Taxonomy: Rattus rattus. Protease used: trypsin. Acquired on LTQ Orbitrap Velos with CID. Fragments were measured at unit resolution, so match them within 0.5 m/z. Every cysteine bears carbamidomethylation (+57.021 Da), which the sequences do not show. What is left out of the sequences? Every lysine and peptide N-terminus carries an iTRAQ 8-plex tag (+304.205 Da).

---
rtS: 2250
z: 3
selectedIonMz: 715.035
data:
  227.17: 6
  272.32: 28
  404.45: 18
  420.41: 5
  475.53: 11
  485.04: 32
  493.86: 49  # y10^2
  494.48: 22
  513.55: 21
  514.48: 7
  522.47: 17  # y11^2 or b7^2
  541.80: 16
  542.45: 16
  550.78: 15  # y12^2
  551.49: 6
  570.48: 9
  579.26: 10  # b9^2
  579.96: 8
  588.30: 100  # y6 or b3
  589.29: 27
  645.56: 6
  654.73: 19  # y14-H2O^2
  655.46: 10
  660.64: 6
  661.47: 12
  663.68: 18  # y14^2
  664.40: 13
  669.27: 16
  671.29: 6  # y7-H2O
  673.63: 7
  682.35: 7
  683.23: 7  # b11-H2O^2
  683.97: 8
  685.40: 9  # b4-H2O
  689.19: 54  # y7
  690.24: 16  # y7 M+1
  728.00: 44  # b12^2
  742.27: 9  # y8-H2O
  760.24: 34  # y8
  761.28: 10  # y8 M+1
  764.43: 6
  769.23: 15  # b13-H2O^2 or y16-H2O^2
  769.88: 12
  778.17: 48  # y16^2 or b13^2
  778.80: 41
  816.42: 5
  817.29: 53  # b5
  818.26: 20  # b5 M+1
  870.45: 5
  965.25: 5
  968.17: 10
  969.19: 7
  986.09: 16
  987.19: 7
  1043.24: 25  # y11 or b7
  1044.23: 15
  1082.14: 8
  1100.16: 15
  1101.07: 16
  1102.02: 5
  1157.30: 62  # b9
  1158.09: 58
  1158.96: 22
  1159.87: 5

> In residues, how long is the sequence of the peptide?
Number of residues: 19.

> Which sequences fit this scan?
VALDNPEGGPEATPSAGTR [secure]

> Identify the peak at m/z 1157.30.
The m/z 1157.30 peak is b9, meaning the first 9 residues (VALDNPEGG), charge 1+.

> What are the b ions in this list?
b5, b9 and b12.

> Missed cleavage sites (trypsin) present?
No missed sites.

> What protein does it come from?
R3H domain containing 4 (R3hdm4, A0A8J8XLF6, Rattus norvegicus), residues 36 to 54 (shared; other genes: 1).